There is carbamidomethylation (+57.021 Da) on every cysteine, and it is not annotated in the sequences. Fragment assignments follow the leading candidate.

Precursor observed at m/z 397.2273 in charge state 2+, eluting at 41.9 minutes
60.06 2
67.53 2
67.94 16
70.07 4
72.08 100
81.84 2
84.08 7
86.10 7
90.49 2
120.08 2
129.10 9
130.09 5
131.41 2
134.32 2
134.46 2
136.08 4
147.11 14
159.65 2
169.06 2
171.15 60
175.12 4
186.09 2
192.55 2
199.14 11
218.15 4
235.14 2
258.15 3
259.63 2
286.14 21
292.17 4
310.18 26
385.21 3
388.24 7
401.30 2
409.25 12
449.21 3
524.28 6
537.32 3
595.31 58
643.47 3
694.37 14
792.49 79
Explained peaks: 72.08 V immonium | 171.15 a2 | 595.31 y5 | 310.18 y2 | 286.14 internal VAD | 694.37 y6 | 147.11 y1 | 409.25 y3 | 199.14 b2 | 129.10 y1-H2O | 84.08 K-NH3 immonium | 524.28 y4 | 130.09 y1-NH3 | 136.08 Y immonium | 292.17 y2-H2O | 449.21 internal ADVY | 385.21 b4
Peptide candidates: {"VVADVYK": "99%"}
Modifications: none
Formula: C37H60N8O11
Theoretical neutral mass: 792.4382 Da
Precursor mass error: +2.4 ppm
Explained intensity: 69%
Bonds covered: 6 of 6
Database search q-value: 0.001
Order taken from the database: none

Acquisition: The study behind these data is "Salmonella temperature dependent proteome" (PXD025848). Sample source (organism): Salmonella enterica subsp. enterica serovar Typhimurium str. 14028S. Sample conditions: strain: 14028s (NCTC 12023); genotype: wild type; material: whole cell lysate; treatment: growth temperature 20 °C; medium: LB medium. Digestion enzyme: trypsin. Instrument used: Q Exactive.